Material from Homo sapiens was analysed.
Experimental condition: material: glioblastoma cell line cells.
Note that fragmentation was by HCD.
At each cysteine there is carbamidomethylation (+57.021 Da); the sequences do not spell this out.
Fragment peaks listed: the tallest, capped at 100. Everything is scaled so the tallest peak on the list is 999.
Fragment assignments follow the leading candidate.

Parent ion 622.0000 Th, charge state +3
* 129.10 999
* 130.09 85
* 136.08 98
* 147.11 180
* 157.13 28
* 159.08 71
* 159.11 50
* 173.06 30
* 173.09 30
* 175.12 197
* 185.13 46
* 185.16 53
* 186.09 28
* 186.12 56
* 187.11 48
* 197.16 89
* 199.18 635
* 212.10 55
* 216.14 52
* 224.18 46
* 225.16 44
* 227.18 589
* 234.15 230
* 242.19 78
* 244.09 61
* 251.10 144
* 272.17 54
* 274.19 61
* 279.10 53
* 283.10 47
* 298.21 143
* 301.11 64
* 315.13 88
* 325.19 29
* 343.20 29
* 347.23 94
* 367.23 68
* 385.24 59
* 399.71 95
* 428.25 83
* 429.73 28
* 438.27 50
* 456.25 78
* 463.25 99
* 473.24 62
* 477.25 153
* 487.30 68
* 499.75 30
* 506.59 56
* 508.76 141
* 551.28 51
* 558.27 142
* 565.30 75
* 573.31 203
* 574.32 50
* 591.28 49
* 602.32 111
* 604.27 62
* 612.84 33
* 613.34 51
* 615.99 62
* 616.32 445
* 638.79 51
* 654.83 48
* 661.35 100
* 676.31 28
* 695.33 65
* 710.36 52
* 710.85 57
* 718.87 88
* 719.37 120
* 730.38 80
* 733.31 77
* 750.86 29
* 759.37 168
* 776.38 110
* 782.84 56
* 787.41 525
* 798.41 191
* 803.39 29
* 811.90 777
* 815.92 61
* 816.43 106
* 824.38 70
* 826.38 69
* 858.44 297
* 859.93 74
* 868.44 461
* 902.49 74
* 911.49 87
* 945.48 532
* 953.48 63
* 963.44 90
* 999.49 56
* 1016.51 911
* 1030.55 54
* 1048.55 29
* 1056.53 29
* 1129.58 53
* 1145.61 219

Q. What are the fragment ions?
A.
* 147.11 = y1 +K
* 234.15 = y2 +S
* 347.23 = y3 +L
* 661.35 = y6 +NAE
* 798.41 = y7 +H
* 399.71 = y7^2
* 911.49 = y8 +L
* 456.25 = y8^2
* 1048.55 = y9 +H
* 1145.61 = y10 +P
* 573.31 = y10^2
* 654.83 = y11^2 +Y
* 718.87 = y12^2 +Q
* 776.38 = y13^2 +D
* 811.90 = y14^2 +A
* 868.44 = y15^2 +L
* 242.19 = b2 +KL
* 428.25 = b4 +AD
* 719.37 = b6 +QY
* 816.43 = b7 +P
* 953.48 = b8 +H
* 477.25 = b8^2
* 602.32 = b10^2 +LH
* 759.37 = b13^2 +NAE
* 815.92 = b14^2 +L
* 129.10 = y1-H2O
* 130.09 = y1-NH3
* 216.14 = y2-H2O
* 1030.55 = y9-H2O
* 710.36 = y12-NH3^2
* 803.39 = y14-NH3^2
* 859.93 = y15-NH3^2
* 224.18 = b2-H2O
* 225.16 = b2-NH3
* 750.86 = b13-NH3^2
* 615.99 = parent-H2O^3
* 616.32 = parent-NH3^3
* 315.13 = int. ADQ
* 136.08 = immonium Y
* 710.85 = y12-NH3^2 iso1

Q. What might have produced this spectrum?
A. KLADQYPHLHNAELSK
Estimated confidence: 99%

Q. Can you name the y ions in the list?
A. y1, y2, y3, y6, y7, y8, y9, y10, y11, y12, y13, y14 and y15.

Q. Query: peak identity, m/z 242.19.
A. The peak at m/z 242.19 comes from b2, that is, the first 2 residues (KL), charge 1+.

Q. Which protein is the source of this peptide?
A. Transcription factor SOX-10 (SOX10, P56693), residues 121 to 136 (shared; other genes: 2).

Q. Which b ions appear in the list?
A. b2, b4, b6, b7, b8, b10, b13 and b14.